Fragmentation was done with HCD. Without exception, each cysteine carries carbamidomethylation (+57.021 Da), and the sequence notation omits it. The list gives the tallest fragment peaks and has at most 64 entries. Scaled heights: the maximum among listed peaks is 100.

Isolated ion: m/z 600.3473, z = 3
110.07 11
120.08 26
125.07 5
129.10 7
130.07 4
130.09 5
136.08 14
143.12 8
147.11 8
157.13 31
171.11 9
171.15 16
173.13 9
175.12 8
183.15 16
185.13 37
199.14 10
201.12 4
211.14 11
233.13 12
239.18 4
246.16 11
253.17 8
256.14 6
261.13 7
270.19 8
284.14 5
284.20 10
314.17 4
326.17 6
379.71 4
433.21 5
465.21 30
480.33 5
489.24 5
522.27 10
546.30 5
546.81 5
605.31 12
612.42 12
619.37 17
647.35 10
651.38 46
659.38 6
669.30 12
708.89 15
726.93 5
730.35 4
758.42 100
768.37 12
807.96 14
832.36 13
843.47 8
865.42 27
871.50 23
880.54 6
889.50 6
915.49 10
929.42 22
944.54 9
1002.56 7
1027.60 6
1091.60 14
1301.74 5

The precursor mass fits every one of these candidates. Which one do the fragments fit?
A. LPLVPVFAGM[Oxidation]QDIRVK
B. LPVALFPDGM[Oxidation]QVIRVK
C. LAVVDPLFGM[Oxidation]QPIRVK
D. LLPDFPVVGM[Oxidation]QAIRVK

Candidate C. Tally of matched b and y ions: 3 for A, 3 for B, 13 for C and 2 for D.

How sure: 99%
Interpreted peaks:
120.08: immonium F
129.10: y_1-H2O
130.09: y_1-NH3
143.12: internal-AV-CO
147.11: y_1
157.13: a_2
171.11: internal-AV
171.15: internal-VV-CO
183.15: internal-PL-CO
185.13: b_2
199.14: internal-VV
211.14: internal-PL
270.19: internal-IR
284.20: b_3
314.17: internal-VVD
326.17: internal-DPL
465.21: internal-LFGM[Oxidation]
546.30: y_9(2+)
546.81: y_9(2+) 13C
612.42: y_5
619.37: y_11-CH4SO(2+)
651.38: y_11(2+)
708.89: y_12(2+)
758.42: y_13(2+)
807.96: y_14(2+)
843.47: y_15(2+)
880.54: y_8-CH4SO
944.54: y_8
1027.60: y_9-CH4SO
1091.60: y_9
1301.74: y_11